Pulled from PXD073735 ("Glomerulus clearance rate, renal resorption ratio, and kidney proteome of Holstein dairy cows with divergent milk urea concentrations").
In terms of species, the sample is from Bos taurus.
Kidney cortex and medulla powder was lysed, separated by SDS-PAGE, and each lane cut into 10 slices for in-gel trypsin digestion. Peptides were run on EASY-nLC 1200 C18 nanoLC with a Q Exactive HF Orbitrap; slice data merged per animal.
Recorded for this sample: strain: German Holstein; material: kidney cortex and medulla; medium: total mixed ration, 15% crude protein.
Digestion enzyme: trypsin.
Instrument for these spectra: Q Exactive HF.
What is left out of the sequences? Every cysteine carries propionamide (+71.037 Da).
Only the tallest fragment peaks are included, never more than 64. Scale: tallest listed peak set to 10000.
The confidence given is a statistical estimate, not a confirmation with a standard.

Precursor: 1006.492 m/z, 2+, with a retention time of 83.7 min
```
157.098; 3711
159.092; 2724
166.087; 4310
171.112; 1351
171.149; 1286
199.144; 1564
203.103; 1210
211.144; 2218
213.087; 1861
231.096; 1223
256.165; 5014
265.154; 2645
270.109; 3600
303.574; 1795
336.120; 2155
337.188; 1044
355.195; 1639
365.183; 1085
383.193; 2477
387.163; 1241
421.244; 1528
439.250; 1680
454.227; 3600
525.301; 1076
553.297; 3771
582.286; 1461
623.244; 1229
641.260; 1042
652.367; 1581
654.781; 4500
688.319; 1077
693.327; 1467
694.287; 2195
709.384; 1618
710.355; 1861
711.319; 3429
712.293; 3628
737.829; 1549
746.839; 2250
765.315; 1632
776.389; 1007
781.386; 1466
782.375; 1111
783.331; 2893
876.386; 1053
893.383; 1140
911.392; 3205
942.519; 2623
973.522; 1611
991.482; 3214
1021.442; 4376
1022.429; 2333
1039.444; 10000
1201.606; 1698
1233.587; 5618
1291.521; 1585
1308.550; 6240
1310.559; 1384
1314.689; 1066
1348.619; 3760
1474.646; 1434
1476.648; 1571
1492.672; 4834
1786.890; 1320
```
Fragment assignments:
166.087,y1
265.154,y2
421.244,y4
336.120,b3
641.260,b6
712.293,b7
783.331,b8
911.392,b9
1039.444,b10
1308.550,b13
1492.672,b15
623.244,b6-H2O
694.287,b7-H2O
765.315,b8-H2O
893.383,b9-H2O
1021.442,b10-H2O
1022.429,b10-NH3
1291.521,b13-NH3
1474.646,b15-H2O
256.165,int VVG
270.109,int PDG
383.193,int PDGL
454.227,int PDGLA
553.297,int PDGLAV
Sequences that fit:
1. YGDFGTAAQQPDGLAVVGVF	99%
Formula: C92H134N22O29
Intensity explained: 50%
Bonds covered: 11 of 19
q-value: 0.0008
From protein: Carbonic anhydrase 2 (CA2, P00921)
Protein positions: 127-146
Precursor neutral mass: 2010.969 Da